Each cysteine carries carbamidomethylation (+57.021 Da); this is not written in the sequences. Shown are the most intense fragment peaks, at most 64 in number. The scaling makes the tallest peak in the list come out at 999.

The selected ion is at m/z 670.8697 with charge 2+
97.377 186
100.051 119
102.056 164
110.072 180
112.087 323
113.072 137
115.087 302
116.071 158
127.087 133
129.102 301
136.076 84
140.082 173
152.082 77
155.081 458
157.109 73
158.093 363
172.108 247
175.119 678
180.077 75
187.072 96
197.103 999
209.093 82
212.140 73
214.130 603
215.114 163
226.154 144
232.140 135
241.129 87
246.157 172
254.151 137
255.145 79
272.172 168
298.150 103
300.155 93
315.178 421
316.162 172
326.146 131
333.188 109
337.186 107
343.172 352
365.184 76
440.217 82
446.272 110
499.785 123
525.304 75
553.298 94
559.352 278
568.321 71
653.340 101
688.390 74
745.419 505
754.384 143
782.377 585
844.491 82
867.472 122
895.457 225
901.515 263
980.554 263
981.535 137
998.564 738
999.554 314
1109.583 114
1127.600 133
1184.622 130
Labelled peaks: y1+ +R = 175.119, y2+ +G = 232.140, y3+ +T = 333.188, y4+ +L = 446.272, y5+ +L = 559.352, y6+ +E = 688.390, y7+ +G = 745.419, y8+ +V = 844.491, y9+ +G = 901.515, y10+ +P = 998.564, y10++ = 499.785, y11+ +E = 1127.600, b2+ +GR = 214.130, b3+ +E = 343.172, b4+ +P = 440.217, b7+ +GVG = 653.340, b8+ +E = 782.377, b9+ +L = 895.457, b11+ +LT = 1109.583, y1-H2O+ = 157.109, y1-NH3+ = 158.093, y2-NH3+ = 215.114, y3-NH3+ = 316.162, y10-H2O+ = 980.554, y10-NH3+ = 981.535, b2-NH3+ = 197.103, b3-NH3+ = 326.146, a3+ = 315.178, a8+ = 754.384, a9+ = 867.472, int. PG-CO = 127.087, int. PG = 155.081, int. GE = 187.072, int. PGV = 254.151, int. GEL = 300.155, int. PGVGEL = 553.298, immonium E = 102.056, immonium R-NH3 = 112.087
Assignment: GREPGVGELLTGR (0.99)
Chemical formula: C56H97N19O19 | Calculated monoisotopic mass: 1339.7208 Da | Explained intensity: 72% | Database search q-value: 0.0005 | Source protein: EFHB C-terminal EF-hand domain-containing protein (CHLRE_18g749947v5, A0A2K3CNK8) | Protein positions: 270-282 | Order not fixed by the main ion series: G1-R2

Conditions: Sampled organism(s): Chlamydomonas reinhardtii. Isolated cilia lysed in Tris/SDS buffer with sonication, 60 µg protein digested with trypsin and desalted; nano-LC on a 50 cm C18 column, Q Exactive HF, in-source collision-induced dissociation MS/MS for N-glycopeptide identification. Recorded for this sample: strain: M32; genotype: wild type; material: isolated cilia. The protease used was trypsin. Spectra were acquired by HCD fragmentation; the instrument was Q Exactive HF.